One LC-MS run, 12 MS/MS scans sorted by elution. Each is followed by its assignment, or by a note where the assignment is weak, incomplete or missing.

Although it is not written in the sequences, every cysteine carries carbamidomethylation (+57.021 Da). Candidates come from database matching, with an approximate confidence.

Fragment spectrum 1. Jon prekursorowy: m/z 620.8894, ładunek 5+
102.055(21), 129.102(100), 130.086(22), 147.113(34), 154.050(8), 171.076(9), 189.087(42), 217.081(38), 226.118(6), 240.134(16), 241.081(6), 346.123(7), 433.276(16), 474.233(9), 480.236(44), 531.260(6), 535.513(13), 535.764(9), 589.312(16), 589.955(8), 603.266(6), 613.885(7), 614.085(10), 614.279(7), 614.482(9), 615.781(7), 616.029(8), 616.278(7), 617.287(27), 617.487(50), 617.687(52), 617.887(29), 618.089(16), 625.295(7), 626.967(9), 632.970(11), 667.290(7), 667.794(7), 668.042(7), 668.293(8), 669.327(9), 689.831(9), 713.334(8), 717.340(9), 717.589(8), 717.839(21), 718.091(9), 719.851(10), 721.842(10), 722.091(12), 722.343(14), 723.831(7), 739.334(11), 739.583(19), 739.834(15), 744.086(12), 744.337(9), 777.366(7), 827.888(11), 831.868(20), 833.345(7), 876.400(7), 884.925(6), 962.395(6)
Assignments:
m/z 147.113: y1 +K
m/z 433.276: y4 +TGK
m/z 589.312: y10(2+)
m/z 669.327: y11(2+) +C
m/z 719.851: y12(2+) +T
m/z 480.236: y12(3+)
m/z 777.366: y13(2+) +D
m/z 827.888: y14(2+) +T
m/z 589.955: y15(3+) +L
m/z 632.970: y16(3+) +E
m/z 876.400: y22(3+)
m/z 217.081: b2 +SE
m/z 346.123: b3 +E
m/z 603.266: b5 +KE
m/z 833.345: b7 +TE
m/z 962.395: b8 +E
m/z 667.290: b11(2+) +NKE
m/z 723.831: b12(2+) +L
m/z 831.868: b14(2+) +TD
m/z 129.102: y1-H2O
m/z 130.086: y1-NH3
m/z 189.087: a2
m/z 617.287: prec-H2O(5+)
m/z 617.487: prec-NH3(5+)
m/z 102.055: immonium E
m/z 617.687: prec-NH3(5+)+i
m/z 617.887: prec-NH3(5+)+2i
m/z 618.089: prec-NH3(5+)+3i
m/z 667.794: b11(2+)+i
m/z 668.293: b11(2+)+2i
Proposed peptides:
- SEEKETEENKELTDTCKERESDTGKK 99%
Modifications: only the fixed ones

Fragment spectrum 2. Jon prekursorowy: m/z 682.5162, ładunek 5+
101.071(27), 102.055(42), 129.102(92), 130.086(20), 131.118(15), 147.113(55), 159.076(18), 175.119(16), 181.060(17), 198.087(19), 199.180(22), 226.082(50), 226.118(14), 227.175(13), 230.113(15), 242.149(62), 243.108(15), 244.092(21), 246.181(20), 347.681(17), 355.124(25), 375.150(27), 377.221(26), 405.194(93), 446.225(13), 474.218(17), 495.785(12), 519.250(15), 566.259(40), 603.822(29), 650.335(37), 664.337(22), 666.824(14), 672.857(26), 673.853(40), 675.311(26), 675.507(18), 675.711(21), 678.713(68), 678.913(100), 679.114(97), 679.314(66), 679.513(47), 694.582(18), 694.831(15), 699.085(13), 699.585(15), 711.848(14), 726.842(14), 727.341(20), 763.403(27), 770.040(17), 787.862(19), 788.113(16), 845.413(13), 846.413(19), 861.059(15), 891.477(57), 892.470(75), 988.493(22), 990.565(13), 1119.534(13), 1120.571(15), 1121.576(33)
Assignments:
m/z 147.113: y1 +K
m/z 566.259: y5
m/z 347.681: y6(2+) +K
m/z 405.194: y7(2+) +D
m/z 519.250: y9(2+) +LD
m/z 711.848: y12(2+) +KQE
m/z 770.040: y20(3+)
m/z 243.108: b2 +QN
m/z 129.102: y1-H2O
m/z 130.086: y1-NH3
m/z 845.413: y15-NH3(2+)
m/z 226.082: b2-NH3
m/z 355.124: b3-NH3
m/z 101.071: a1
m/z 678.713: prec-H2O(5+)
m/z 678.913: prec-NH3(5+)
m/z 102.055: immonium E
m/z 679.114: prec-NH3(5+)+i
m/z 679.314: prec-NH3(5+)+2i
m/z 679.513: prec-NH3(5+)+3i
Proposed peptides:
- QNENEEENLDKEQTGNLKQELDDKSATCK with an M+1 precursor 85%
Modifications: only the fixed ones
Probable co-eluting peptide: SATDVKVTADMVK, charge 2, m/z 682.86; its peaks: b2 159.076, y2 246.181, b4 375.150, y3 377.221, b5 474.218, y6 664.337, y7 763.403, b10 988.493, y9 990.565, b11 1119.534

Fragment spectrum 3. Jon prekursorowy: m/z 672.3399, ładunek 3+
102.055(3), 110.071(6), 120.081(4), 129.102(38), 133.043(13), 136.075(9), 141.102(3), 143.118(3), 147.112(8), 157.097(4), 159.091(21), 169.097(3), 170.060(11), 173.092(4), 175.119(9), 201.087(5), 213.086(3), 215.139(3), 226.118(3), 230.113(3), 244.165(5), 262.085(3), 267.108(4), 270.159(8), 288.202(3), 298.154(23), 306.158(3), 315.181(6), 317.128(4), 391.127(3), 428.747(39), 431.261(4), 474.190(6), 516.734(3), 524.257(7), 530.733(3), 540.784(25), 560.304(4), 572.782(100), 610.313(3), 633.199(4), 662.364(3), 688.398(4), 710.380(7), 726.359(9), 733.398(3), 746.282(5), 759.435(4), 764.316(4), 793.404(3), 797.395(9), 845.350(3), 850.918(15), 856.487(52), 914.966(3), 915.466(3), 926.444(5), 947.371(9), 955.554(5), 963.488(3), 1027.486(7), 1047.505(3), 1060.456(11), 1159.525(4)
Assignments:
m/z 147.112: y1 +K
m/z 431.261: y4 +ANV
m/z 560.304: y5 +E
m/z 688.398: y6 +K
m/z 759.435: y7 +A
m/z 856.487: y8 +P
m/z 428.747: y8(2+)
m/z 955.554: y9 +V
m/z 793.404: y15(2+)
m/z 850.918: y16(2+) +N(+0.98)
m/z 914.966: y17(2+) +K
m/z 610.313: y17(3+)
m/z 315.181: b2 +WK
m/z 947.371: b8
m/z 474.190: b8(2+)
m/z 1060.456: b9 +L
m/z 530.733: b9(2+)
m/z 1159.525: b10 +V
m/z 129.102: y1-H2O
m/z 298.154: b2-NH3
m/z 926.444: b17-NH3(2+)
m/z 102.055: immonium E
m/z 159.091: immonium W
m/z 915.466: y17(2+)+i
Proposed peptides:
- WKN(+0.98)SDEADLVPAKEANVK 99%
Modifications: deamidation on N3

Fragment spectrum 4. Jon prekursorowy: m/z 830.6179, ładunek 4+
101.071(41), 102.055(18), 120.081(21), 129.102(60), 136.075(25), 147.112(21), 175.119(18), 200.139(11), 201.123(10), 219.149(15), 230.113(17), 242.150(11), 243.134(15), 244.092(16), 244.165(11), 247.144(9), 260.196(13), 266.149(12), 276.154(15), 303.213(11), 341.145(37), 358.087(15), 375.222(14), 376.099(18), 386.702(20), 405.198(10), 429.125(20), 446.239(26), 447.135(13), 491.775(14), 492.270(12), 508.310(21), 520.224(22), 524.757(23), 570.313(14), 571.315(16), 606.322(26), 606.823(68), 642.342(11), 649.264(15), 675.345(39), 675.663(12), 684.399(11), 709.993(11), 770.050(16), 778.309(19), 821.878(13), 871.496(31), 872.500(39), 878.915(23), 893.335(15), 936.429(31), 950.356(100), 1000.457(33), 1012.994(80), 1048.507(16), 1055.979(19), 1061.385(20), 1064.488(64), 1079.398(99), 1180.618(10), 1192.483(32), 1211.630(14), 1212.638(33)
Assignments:
m/z 147.112: y1 +K
m/z 276.154: y2 +E
m/z 405.198: y3 +E
m/z 520.224: y4 +D
m/z 649.264: y5 +E
m/z 778.309: y6 +E
m/z 893.335: y7 +D
m/z 950.356: y8 +G
m/z 1079.398: y9 +E
m/z 1192.483: y10 +I
m/z 247.144: b2 +FV
m/z 675.345: b6
m/z 386.702: b7(2+) +P
m/z 1048.507: b9 +FE
m/z 524.757: b9(2+)
m/z 878.915: b15(2+)
m/z 936.429: b16(2+) +D
m/z 1000.457: b17(2+) +Q
m/z 1064.488: b18(2+) +Q
m/z 709.993: b18(3+)
m/z 129.102: y1-H2O
m/z 1061.385: y9-H2O
m/z 1055.979: b18-NH3(2+)
m/z 219.149: a2
m/z 242.150: int(IQ)
m/z 243.134: int(EI)
m/z 244.092: int(EN)
m/z 341.145: int(ENP)
m/z 101.071: immonium Q
m/z 102.055: immonium E
m/z 120.081: immonium F
Proposed peptides:
- FVKGENPFEIQDHSQDQQIEGDEEDEEK 99%
Modifications: none

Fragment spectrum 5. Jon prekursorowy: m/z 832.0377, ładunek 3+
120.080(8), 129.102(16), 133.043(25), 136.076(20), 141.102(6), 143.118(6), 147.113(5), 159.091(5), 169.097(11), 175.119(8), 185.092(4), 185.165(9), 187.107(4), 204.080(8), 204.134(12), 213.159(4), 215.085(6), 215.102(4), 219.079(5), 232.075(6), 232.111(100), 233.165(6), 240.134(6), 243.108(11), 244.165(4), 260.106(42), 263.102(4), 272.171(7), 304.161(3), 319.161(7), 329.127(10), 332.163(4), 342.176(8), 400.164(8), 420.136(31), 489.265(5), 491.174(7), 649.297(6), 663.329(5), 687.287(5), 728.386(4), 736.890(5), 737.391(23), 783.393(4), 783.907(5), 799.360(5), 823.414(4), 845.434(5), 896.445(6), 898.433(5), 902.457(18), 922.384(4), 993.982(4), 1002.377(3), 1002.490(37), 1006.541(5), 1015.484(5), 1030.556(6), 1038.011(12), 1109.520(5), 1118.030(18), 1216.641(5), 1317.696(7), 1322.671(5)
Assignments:
m/z 147.113: y1 +K
m/z 204.134: y2 +G
m/z 319.161: y3 +D
m/z 489.265: y5 +GL
m/z 649.297: y6 +C
m/z 260.106: b2 +CV
m/z 420.136: b3 +C
m/z 491.174: b4 +A
m/z 129.102: y1-H2O
m/z 187.107: y2-NH3
m/z 133.043: a1
m/z 232.111: a2
m/z 141.102: int(AP-CO)
m/z 169.097: int(AP)
m/z 204.080: int(CA-CO)
m/z 232.075: int(CA)
m/z 329.127: int(CAP)
m/z 159.091: immonium W
Proposed peptides:
- CVCAPDCSNITWKGPVCGLDGK 99%
Modifications: only the fixed ones

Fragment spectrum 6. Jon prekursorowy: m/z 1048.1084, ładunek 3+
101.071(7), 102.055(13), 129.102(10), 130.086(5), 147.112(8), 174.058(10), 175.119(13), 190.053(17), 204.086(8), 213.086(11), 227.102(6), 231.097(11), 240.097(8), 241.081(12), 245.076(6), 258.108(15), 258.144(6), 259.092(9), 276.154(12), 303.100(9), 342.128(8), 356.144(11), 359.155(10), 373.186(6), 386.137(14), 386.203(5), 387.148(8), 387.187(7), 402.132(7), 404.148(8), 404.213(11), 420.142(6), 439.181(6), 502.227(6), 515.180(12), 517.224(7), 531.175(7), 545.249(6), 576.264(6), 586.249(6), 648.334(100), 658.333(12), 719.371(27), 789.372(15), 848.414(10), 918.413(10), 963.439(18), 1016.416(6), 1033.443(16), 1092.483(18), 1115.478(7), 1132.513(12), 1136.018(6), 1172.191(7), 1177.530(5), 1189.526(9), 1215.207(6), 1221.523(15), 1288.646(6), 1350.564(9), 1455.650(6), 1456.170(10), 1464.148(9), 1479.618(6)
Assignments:
m/z 147.112: y1 +K
m/z 276.154: y2 +E
m/z 404.213: y3 +Q
m/z 648.334: y5 +PF
m/z 719.371: y6 +A
m/z 848.414: y7 +E
m/z 963.439: y8 +D
m/z 1092.483: y9 +E
m/z 1221.523: y10 +E
m/z 1350.564: y11 +E
m/z 545.249: b4
m/z 658.333: b5 +L
m/z 789.372: b6 +M
m/z 918.413: b7 +E
m/z 1033.443: b8 +D
m/z 517.224: b8(2+)
m/z 1132.513: b9 +V
m/z 1189.526: b10 +G
m/z 129.102: y1-H2O
m/z 130.086: y1-NH3
m/z 258.144: y2-H2O
m/z 386.203: y3-H2O
m/z 387.187: y3-NH3
m/z 1016.416: b8-NH3
m/z 1115.478: b9-NH3
m/z 101.071: a1
m/z 231.097: int(EE-CO)
m/z 240.097: int(EQ-H2O)
m/z 241.081: int(EE-H2O)
m/z 245.076: int(ED)
m/z 258.108: int(EQ)
m/z 259.092: int(EE)
m/z 359.155: int(DVGS)
m/z 373.186: int(PFQ)
m/z 387.148: int(EEQ)
m/z 502.227: int(PFQE)
m/z 102.055: immonium E
Proposed peptides:
- QREMLMEDVGSEEEQEEEDEAPFQEK with an M+1 precursor 80%
- QREMLMEDVGSEEEQ(+0.98)EEEDEAPFQEK 5%

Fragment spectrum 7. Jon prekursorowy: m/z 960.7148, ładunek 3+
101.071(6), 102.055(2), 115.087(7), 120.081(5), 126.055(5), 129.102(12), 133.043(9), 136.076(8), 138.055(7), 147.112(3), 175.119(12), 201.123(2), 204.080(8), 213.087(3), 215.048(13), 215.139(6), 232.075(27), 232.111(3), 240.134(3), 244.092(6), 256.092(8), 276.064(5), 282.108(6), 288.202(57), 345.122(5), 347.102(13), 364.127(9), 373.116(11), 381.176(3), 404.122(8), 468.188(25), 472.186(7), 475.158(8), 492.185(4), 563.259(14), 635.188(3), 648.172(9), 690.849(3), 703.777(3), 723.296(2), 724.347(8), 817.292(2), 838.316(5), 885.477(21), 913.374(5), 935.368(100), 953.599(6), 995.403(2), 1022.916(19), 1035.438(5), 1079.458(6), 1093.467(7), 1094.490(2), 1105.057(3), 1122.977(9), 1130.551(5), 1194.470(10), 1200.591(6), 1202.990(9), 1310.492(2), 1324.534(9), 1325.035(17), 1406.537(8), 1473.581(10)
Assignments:
m/z 175.119: y1 +R
m/z 288.202: y2 +L
m/z 563.259: y4 +CD
m/z 838.316: y6 +CD
m/z 935.368: y7 +P
m/z 468.188: y7(2+)
m/z 1194.470: y9 +CV
m/z 1406.537: y11 +PD
m/z 703.777: y11(2+)
m/z 1022.916: y16(2+)
m/z 1079.458: y17(2+) +L
m/z 1122.977: y18(2+) +S
m/z 1202.990: y19(2+) +C
m/z 1324.534: y21(2+) +DQ
m/z 232.075: b2 +AC
m/z 347.102: b3 +D
m/z 475.158: b4 +Q
m/z 635.188: b5 +C
m/z 1473.581: b12
m/z 817.292: b7-H2O
m/z 204.080: a2
m/z 201.123: int(SL)
m/z 213.087: int(PD)
m/z 244.092: int(DQ)
m/z 276.064: int(CD)
m/z 373.116: int(PDC)
m/z 404.122: int(CDQ)
m/z 472.186: int(PDCV)
m/z 648.172: int(PCDCD)
m/z 101.071: immonium Q
m/z 120.081: immonium F
m/z 133.043: immonium C(cam)
m/z 136.076: immonium Y
m/z 1325.035: y21(2+)+i
Proposed peptides:
- ACDQCSLGYRDFPDCVPCDCDLR with an M+1 precursor 90%
Modifications: only the fixed ones

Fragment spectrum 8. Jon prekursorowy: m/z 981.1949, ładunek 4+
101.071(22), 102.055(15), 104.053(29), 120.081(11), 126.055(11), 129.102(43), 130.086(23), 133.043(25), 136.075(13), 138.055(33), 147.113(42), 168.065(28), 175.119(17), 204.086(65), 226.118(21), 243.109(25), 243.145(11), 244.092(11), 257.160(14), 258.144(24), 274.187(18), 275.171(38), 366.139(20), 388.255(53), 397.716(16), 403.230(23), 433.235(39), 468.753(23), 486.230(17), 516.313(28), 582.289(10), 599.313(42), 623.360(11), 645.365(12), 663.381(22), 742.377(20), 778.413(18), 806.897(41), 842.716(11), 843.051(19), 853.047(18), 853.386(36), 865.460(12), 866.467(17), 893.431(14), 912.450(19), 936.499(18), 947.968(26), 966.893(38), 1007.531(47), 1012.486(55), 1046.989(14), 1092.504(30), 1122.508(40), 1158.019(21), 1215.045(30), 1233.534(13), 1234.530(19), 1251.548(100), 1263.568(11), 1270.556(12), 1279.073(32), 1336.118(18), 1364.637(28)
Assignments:
m/z 147.113: y1 +K
m/z 275.171: y2 +Q
m/z 388.255: y3 +L
m/z 516.313: y4 +Q
m/z 663.381: y5 +F
m/z 778.413: y6 +D
m/z 893.431: y7 +D
m/z 1122.508: y9 +DN
m/z 1251.548: y10 +E
m/z 1364.637: y11 +I
m/z 243.145: b2 +NK
m/z 486.230: b4 +QD
m/z 599.313: b5 +L
m/z 866.467: b8 +PGL
m/z 742.377: b14(2+)
m/z 806.897: b15(2+) +E
m/z 912.450: b17(2+) +PN
m/z 947.968: b18(2+) +A
m/z 1012.486: b19(2+) +E
m/z 1092.504: b20(2+) +C
m/z 1158.019: b21(2+) +M
m/z 1215.045: b22(2+) +N
m/z 1279.073: b23(2+) +Q
m/z 853.047: b23(3+)
m/z 129.102: y1-H2O
m/z 130.086: y1-NH3
m/z 257.160: y2-H2O
m/z 258.144: y2-NH3
m/z 1233.534: y10-H2O
m/z 1234.530: y10-NH3
m/z 226.118: b2-NH3
m/z 582.289: b5-NH3
m/z 1270.556: b23-NH3(2+)
m/z 243.109: int(NQ)
m/z 244.092: int(QD)
m/z 101.071: immonium Q
m/z 102.055: immonium E
m/z 104.053: immonium M
m/z 120.081: immonium F
m/z 133.043: immonium C(cam)
m/z 853.386: b23(3+)+i
Proposed peptides:
- NKQDLPGLSSESAREPNAECMNQIEDNDDFQLQK with an M+1 precursor 80%
- NKQDLPGLSSESAREPNAECMNQ(+0.98)IEDNDDFQLQK 5%

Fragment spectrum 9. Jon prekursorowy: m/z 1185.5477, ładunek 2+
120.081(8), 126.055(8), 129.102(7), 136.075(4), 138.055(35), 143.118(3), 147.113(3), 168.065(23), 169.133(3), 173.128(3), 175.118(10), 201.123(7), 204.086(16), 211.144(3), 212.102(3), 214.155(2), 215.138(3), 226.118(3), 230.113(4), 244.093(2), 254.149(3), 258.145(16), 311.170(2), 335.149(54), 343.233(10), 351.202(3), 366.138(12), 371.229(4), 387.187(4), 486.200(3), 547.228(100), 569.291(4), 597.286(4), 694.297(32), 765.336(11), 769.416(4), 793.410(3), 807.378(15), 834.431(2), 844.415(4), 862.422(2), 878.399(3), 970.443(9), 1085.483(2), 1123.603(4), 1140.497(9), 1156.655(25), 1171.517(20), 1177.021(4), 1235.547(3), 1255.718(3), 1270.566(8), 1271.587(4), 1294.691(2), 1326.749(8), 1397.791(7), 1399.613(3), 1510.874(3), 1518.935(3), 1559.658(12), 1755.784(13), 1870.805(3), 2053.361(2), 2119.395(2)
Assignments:
m/z 175.118: y1 +R
m/z 335.149: y2 +C
m/z 547.228: y4 +PD
m/z 694.297: y5 +F
m/z 807.378: y6 +L
m/z 970.443: y7 +Y
m/z 1171.517: y9 +SN
m/z 1399.613: y11 +EV
m/z 1559.658: y12 +C
m/z 1755.784: y14 +PV
m/z 878.399: y14(2+)
m/z 1870.805: y15 +N(+0.98)
m/z 1085.483: y18(2+) +GIE
m/z 201.123: b2 +SL
m/z 258.145: b3 +G
m/z 371.229: b4 +I
m/z 597.286: b6-H2O
m/z 793.410: b8-H2O
m/z 173.128: a2
m/z 343.233: a4
m/z 1177.021: prec-NH3(2+)
m/z 486.200: int(PVCE)
m/z 120.081: immonium F
m/z 136.075: immonium Y
Proposed peptides:
- SLGIEN(+0.98)PVCEVSNYLFPDCR 75%
- SLGIENPVCEVSNYLFPDCR with an M+1 precursor 15%

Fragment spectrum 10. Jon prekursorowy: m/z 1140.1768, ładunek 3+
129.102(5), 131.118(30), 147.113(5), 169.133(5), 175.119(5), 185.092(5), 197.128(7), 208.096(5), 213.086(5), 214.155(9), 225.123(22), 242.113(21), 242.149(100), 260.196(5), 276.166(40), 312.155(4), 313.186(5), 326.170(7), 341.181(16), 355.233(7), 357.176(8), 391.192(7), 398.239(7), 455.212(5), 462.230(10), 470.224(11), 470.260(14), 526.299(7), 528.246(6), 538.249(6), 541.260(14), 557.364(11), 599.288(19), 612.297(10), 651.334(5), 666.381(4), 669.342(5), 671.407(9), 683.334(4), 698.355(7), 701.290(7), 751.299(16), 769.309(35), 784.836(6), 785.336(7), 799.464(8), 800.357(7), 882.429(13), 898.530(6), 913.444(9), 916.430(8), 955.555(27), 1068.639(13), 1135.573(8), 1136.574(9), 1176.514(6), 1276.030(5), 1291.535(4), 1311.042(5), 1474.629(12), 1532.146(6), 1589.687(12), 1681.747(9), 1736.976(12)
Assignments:
m/z 175.119: y1 +R
m/z 276.166: y2 +T
m/z 391.192: y3 +D
m/z 462.230: y4 +A
m/z 599.288: y5 +H
m/z 698.355: y6 +V
m/z 916.430: y8 +SM
m/z 1176.514: y10 +ME
m/z 1291.535: y11 +D
m/z 1311.042: y22(2+)
m/z 1474.629: y25(2+) +PVM
m/z 1532.146: y26(2+) +D
m/z 242.149: b2 +LQ
m/z 355.233: b3 +I
m/z 470.260: b4 +D
m/z 666.381: b6 +PV
m/z 225.123: b2-NH3
m/z 214.155: a2
m/z 312.155: int(DPV)
m/z 326.170: int(IDP)
m/z 357.176: int(QID)
m/z 528.246: int(PVMAE)
Proposed peptides:
- LQIDPVMAETLQMSQDYYDMESMVHADTR with an M+1 precursor 90%
Modifications: none

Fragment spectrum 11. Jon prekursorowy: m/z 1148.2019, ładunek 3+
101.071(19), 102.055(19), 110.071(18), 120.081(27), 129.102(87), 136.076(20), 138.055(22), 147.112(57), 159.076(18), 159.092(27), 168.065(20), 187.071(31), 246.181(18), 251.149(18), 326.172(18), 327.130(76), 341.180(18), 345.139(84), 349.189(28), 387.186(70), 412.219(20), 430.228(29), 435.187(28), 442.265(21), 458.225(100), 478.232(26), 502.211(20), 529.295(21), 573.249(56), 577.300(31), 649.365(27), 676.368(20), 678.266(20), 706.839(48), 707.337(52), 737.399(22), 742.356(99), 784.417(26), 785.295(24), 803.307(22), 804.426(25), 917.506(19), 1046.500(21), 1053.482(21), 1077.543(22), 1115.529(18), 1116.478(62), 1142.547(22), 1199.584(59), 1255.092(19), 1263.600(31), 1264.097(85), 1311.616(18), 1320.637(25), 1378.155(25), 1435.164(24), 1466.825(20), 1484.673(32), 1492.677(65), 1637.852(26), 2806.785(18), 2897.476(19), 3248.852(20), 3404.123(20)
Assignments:
m/z 147.112: y1 +K
m/z 349.189: y3 +AM
m/z 478.232: y4 +E
m/z 577.300: y5 +V
m/z 676.368: y6 +V
m/z 804.426: y7 +Q
m/z 917.506: y8 +L
m/z 737.399: y13(2+)
m/z 1077.543: y19(2+)
m/z 1199.584: y21(2+) +N(+0.98)E
m/z 1264.097: y22(2+) +E
m/z 1320.637: y23(2+) +I
m/z 1378.155: y24(2+) +D
m/z 187.071: b2 +AD
m/z 345.139: b4 +TG
m/z 458.225: b5 +L
m/z 573.249: b6 +D
m/z 803.307: b8 +DD
m/z 129.102: y1-H2O
m/z 1255.092: y22-H2O(2+)
m/z 1484.673: y26-NH3(2+)
m/z 327.130: b4-H2O
m/z 785.295: b8-H2O
m/z 159.076: a2
m/z 430.228: a5
m/z 387.186: int(KEE)
m/z 101.071: immonium Q
m/z 102.055: immonium E
m/z 136.076: immonium Y
Proposed peptides:
- ADTGLDDDIEN(+0.98)EADISMYGKEELLQVVEAMK 75%
- ADTGLDDDIENEADISMYGKEELLQVVEAMK with an M+1 precursor 25%

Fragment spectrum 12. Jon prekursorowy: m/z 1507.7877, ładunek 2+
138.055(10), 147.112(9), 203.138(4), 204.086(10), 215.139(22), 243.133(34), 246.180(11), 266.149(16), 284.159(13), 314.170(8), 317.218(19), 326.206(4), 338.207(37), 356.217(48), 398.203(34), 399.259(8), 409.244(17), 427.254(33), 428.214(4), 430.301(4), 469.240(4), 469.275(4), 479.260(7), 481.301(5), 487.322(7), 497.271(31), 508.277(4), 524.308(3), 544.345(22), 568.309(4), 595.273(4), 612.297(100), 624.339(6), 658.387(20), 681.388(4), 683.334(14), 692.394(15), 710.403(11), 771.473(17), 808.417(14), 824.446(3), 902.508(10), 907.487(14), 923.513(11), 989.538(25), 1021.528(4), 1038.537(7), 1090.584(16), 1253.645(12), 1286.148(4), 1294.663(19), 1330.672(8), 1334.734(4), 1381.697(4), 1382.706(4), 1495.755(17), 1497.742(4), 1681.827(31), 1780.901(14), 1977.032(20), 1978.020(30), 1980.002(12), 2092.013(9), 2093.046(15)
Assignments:
m/z 147.112: y1 +K
m/z 246.180: y2 +V
m/z 317.218: y3 +A
m/z 430.301: y4 +L
m/z 487.322: y5 +G
m/z 544.345: y6 +G
m/z 658.387: y7 +N
m/z 771.473: y8 +L
m/z 902.508: y9 +M
m/z 989.538: y10 +S
m/z 1090.584: y11 +T
m/z 1253.645: y12 +Y
m/z 1381.697: y13 +Q
m/z 1495.755: y14 +N
m/z 1681.827: y15 +W
m/z 1780.901: y16 +V
m/z 1977.032: y18 +PV
m/z 2092.013: y19 +D
m/z 1294.663: y24(2+)
m/z 243.133: b2 +EI
m/z 356.217: b3 +L
m/z 427.254: b4 +A
m/z 524.308: b5 +P
m/z 710.403: b7 +SV
m/z 824.446: b8 +N
m/z 923.513: b9 +V
m/z 1038.537: b10 +D
m/z 1286.148: y24-NH3(2+)
m/z 338.207: b3-H2O
m/z 409.244: b4-H2O
m/z 692.394: b7-H2O
m/z 1021.528: b10-NH3
m/z 215.139: a2
m/z 399.259: a4
m/z 266.149: int(PSV-H2O)
m/z 284.159: int(PSV)
m/z 398.203: int(PSVN)
m/z 428.214: int(VNVD)
m/z 497.271: int(PSVNV)
m/z 612.297: int(PSVNVD)
m/z 1382.706: y13+i
m/z 1978.020: y18+i
Proposed peptides:
- EILAPSVNVDPVVWNQYTSMLNGGLAVK 99%
Modifications: none

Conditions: Biological source: Homo sapiens. Sample conditions: method: strong cation exchange fractionation; extract: strong cation exchange peptide fraction; fraction: SCX fraction 4. The enzyme used for digestion was trypsin. Ions fragmented via HCD.